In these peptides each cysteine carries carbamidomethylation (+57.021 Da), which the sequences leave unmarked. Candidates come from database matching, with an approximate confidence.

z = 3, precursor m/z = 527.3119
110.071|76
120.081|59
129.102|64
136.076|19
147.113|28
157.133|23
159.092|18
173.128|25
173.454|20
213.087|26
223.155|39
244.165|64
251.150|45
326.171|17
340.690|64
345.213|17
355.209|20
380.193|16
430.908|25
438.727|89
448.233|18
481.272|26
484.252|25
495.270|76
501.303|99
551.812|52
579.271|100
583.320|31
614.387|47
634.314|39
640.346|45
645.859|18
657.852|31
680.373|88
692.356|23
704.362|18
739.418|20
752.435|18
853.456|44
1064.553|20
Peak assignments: 147.11 [y1 +K] | 244.17 [y2 +P] | 345.21 [y3 +T] | 501.30 [y5 +GV] | 614.39 [y6 +I] | 251.15 [b2 +LH] | 380.19 [b3 +E] | 640.35 [b5 +LF] | 739.42 [b6 +V] | 853.46 [b7 +N] | 129.10 [y1-H2O] | 223.16 [a2] | 110.07 [imm. H] | 120.08 [imm. F]
Top hit: LHELFVNLIGVTPK
Certainty: very high, 99%
Modified residues: none
Matched intensity: 42%
Bond coverage: 10 of 13
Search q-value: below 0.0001
Residues whose order the peaks leave open: L1-H2, L4-F5, G10-V11

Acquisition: The study's record names Sulfurospirillum multivorans and Sulfurospirillum cavolei NBRC 109482. Sample details: material: cells; extract: crude extract, short SDS gel cleanup. Peptides were generated by digestion with trypsin. Fragment spectra were generated by HCD and measured on Orbitrap Fusion.